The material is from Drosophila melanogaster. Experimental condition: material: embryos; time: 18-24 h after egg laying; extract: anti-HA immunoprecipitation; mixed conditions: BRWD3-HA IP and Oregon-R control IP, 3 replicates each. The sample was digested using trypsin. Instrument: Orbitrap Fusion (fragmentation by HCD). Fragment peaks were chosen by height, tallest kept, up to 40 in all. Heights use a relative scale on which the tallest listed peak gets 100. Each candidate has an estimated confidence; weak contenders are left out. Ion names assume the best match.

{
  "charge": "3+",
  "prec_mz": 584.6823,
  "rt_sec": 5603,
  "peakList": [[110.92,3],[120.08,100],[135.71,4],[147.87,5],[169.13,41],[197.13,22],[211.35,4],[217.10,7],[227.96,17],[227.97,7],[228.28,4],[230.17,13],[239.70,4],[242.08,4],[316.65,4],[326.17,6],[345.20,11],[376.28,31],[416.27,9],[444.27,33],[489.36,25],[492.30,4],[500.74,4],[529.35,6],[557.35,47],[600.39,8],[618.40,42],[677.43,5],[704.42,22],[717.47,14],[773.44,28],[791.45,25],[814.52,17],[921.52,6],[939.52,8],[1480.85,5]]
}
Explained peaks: 120.08 (immonium F); 169.13 (PV-CO internal); 197.13 (PV internal); 230.17 (intact tag); 326.17 (PVE internal); 345.20 (b1); 376.28 (y1); 416.27 (a2); 444.27 (b2); 489.36 (y2); 529.35 (a3); 557.35 (b3); 600.39 (y3-H2O); 618.40 (y3); 704.42 (b4); 717.47 (y4); 773.44 (b5-H2O); 791.45 (b5); 814.52 (y5)
Proposed sequence: [TMT6plex]-DVIFSFPVEIK[TMT6plex], very strong
Formula: C79[13C]8H136N14[15N]2O21 | Calculated mass: 1751.0275 Da | Precursor error: -1.4 ppm | Matched intensity: 84% | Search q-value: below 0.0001 | Organism: Drosophila melanogaster | Neutral mass: 1751.025 Da